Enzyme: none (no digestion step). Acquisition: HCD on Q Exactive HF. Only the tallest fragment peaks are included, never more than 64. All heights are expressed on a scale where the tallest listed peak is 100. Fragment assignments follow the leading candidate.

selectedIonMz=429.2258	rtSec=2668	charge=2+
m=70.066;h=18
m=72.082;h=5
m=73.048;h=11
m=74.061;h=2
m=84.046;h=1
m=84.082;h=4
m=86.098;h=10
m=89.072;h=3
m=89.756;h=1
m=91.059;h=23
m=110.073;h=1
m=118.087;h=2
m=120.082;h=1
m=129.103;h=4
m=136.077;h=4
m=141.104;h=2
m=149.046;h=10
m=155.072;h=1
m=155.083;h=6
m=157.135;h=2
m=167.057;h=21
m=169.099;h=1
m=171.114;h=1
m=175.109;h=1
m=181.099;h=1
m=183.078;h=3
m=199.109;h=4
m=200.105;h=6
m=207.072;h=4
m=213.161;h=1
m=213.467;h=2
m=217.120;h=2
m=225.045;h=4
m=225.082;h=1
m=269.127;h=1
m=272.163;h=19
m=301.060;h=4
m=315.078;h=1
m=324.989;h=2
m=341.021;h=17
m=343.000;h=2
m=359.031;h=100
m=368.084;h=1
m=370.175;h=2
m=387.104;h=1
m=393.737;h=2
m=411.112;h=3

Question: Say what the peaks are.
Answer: 118.087 y1, 175.109 y2, 272.163 y3, 200.105 b2, 183.078 b2-NH3, 269.127 b3-H2O, 370.175 b4-H2O, 70.066 Imm-P, 72.082 Imm-V, 74.061 Imm-T, 84.046 Imm-Q-NH3

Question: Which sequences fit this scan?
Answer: AQSTPTPGV [0.99]